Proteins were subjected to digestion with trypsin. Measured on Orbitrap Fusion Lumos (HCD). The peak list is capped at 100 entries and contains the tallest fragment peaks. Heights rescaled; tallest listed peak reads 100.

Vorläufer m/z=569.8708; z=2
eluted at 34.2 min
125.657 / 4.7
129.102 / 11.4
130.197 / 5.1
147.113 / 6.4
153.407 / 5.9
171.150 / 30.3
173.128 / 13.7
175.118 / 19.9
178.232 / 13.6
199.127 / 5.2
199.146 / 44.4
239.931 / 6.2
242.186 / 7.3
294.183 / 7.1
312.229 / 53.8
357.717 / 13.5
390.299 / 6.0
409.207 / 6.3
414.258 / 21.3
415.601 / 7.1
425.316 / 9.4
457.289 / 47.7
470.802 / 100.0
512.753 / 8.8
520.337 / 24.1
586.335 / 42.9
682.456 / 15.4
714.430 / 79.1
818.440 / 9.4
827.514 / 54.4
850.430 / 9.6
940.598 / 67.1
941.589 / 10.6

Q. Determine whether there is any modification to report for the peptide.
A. No modification to report.

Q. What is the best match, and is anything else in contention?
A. VVLLKEPGKR [high, 99%]

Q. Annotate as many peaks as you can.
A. 175.118 [y(1)], 457.289 [y(4)], 586.335 [y(5)], 714.430 [y(6)], 357.717 [y(6) 2+], 827.514 [y(7)], 414.258 [y(7) 2+], 940.598 [y(8)], 470.802 [y(8) 2+], 520.337 [y(9) 2+], 199.146 [b(2)], 312.229 [b(3)], 425.316 [b(4)], 682.456 [b(6)], 171.150 [a(2)], 242.186 [internal LK]